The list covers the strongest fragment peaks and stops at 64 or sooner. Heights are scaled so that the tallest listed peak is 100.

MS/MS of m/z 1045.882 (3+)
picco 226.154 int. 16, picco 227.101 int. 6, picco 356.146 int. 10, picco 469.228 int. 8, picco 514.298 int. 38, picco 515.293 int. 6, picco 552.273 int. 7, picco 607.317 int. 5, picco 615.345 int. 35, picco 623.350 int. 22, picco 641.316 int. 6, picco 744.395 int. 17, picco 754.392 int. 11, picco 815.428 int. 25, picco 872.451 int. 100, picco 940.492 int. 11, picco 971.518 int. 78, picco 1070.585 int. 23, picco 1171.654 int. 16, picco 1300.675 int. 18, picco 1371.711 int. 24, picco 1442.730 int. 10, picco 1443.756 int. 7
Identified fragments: 514.30 y4 | 615.35 y5 | 744.40 y6 | 815.43 y7 | 872.45 y8 | 971.52 y9 | 1070.59 y10 | 1300.68 y12 | 1371.71 y13 | 940.49 b9 | 226.15 PK internal | 227.10 PE internal | 356.15 PEE internal | 469.23 PEEL internal | 623.35 PKPSNV internal | 641.32 PEELTA internal
Sequence: VSMPKPSNVPEELTALAAETVVGAETPIER (good)
Molecular formula: C136H227N35O47S
Matched intensity: 88%
Bond coverage: 10 of 29
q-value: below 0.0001
From protein: Cysteine protease (MLI01_16170, A0A4Y4B7M9)
Residues: 423-452
Precursor neutral mass: 3134.624 Da
Residues whose order the peaks leave open: V1-V9, P10-A17, E19-T20, P27-R30

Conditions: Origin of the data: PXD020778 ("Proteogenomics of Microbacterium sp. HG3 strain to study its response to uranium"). This one is from Microbacterium sp. Sample details: strain: HG3. Digestion was done with trypsin. The peptides were measured on Q Exactive HF.